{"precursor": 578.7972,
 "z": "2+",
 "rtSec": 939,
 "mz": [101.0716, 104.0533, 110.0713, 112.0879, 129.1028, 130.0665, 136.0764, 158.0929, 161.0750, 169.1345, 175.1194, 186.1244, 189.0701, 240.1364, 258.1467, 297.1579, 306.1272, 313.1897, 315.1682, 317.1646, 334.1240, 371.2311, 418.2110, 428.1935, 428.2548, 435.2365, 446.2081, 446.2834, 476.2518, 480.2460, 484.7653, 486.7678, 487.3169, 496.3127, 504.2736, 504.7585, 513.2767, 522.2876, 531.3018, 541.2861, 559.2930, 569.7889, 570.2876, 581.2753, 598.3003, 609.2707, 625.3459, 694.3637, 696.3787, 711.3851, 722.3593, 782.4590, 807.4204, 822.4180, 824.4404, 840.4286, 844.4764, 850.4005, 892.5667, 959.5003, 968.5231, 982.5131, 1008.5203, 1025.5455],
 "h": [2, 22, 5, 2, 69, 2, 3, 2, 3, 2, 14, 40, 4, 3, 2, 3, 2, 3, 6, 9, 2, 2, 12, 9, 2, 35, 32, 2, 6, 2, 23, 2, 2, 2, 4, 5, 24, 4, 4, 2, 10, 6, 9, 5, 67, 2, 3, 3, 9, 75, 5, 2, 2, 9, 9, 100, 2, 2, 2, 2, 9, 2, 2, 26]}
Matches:
1. MGKEIYPYR (prob. 0.99)
Error: +4.5 ppm
Intensity explained: 81%
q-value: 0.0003
Specificity: one end was not made by the enzyme
Order taken from the database: P7-Y8
Ion assignments:
imm(M) 104.0533
imm(R-NH3) 112.0879
imm(Y) 136.0764
y1-NH3 158.0929
a2 161.0750
y1 175.1194
internal GK 186.1244
b2 189.0701
internal KE-H2O 240.1364
internal KE 258.1467
internal GKE-H2O 297.1579
internal GKE 315.1682
b3 317.1646
internal KEI 371.2311
y3-NH3 418.2110
b4-H2O 428.1935
internal GKEI 428.2548
y3 435.2365
b4 446.2081
y7-NH3++ 476.2518
y7++ 484.7653
y8-H2O++ 504.2736
y8-NH3++ 504.7585
y8++ 513.2767
a5 531.3018
b5-H2O 541.2861
b5 559.2930
precursor-H2O++ 569.7889
precursor-NH3++ 570.2876
y4-NH3 581.2753
y4 598.3003
y5-NH3 694.3637
y5 711.3851
b6 722.3593
y6-H2O 822.4180
y6 840.4286
y7 968.5231
y8-NH3 1008.5203
y8 1025.5455

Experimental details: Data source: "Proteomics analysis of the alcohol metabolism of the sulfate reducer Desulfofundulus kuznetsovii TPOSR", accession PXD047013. Organism: Desulfofundulus sp. TPOSR. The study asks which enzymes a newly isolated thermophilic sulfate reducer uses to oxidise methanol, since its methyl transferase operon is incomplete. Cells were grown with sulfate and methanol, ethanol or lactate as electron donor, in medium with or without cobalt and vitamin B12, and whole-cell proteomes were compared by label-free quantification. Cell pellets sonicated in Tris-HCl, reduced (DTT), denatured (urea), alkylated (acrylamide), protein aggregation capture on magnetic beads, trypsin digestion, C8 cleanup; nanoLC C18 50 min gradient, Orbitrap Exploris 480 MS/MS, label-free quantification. The sample: strain: TPOSR (DSM 110707); genome: GCF_011393055.1; material: cells; treatment: lactate (20 mM) as electron donor; time: mid-exponential phase. Digested with trypsin. Instrument and fragmentation method: Orbitrap Exploris 480, HCD.